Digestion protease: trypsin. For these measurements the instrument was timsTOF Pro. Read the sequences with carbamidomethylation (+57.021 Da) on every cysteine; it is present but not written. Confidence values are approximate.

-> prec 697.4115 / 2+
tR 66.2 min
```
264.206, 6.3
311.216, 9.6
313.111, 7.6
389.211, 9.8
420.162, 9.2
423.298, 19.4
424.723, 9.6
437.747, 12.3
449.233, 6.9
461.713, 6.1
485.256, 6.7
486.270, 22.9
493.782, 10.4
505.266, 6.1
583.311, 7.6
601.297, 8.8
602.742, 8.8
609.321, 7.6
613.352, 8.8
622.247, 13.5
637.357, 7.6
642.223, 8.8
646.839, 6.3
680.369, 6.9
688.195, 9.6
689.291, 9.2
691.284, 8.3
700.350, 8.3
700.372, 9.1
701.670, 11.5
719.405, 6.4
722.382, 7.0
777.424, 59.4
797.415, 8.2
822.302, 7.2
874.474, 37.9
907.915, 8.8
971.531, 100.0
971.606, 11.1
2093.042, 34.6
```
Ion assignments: 389.211: y3 +DVR; 486.270: y4 +P; 583.311: y5 +P; 680.369: y6 +P; 777.424: y7 +P; 874.474: y8 +P; 437.747: y8++; 971.531: y9 +P; 423.298: b4; 601.297: int. PPPPPD
Suggested sequence: VPLLPPPPPPDVR
Probability correct: 99%
Chemical formula: C67H108N16O16
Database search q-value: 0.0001
Measured neutral mass: 1392.808 Da
Order not fixed by the main ion series: V1-L4, D11-R13